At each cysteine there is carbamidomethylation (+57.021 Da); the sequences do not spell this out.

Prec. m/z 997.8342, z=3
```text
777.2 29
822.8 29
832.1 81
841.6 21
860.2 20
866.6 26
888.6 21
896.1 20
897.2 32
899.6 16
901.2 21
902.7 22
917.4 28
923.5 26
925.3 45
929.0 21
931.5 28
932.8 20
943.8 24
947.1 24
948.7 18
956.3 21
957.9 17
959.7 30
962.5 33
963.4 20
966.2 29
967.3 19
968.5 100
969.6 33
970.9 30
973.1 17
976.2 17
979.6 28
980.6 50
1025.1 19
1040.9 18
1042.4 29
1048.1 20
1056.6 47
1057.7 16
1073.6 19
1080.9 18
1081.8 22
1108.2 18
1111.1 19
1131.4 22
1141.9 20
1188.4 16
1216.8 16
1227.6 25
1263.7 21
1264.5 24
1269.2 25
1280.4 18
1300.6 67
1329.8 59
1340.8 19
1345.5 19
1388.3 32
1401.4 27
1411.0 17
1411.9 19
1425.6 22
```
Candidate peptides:
* GFVAPSGVDLICIPAFTDIQIDGEERTA: highly likely
Backbone bonds with an ion: 8 of 27
Protein match: Stage V sporulation protein S (spoVS, P45693)
Protein positions: 51-78
Termini: one end was not made by the enzyme
Ion assignments:
777.2	y7
832.1	y15 2+
888.6	y16 2+
968.5	y17 2+
1025.1	y18 2+
1056.6	b11
1057.7	b11 isotope
1081.8	y19 2+
1108.2	b21 2+
1131.4	y10
1329.8	b13
1401.4	b26 2+

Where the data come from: Species: Bacillus subtilis subsp. subtilis str. 168. Sample conditions: strain: 168 trp+; material: cells (intracellular proteins); extract: Arg-C digest; method: LTQ Orbitrap Elite, CID. Fragmented using CID. Fragment tolerance: 0.5 m/z.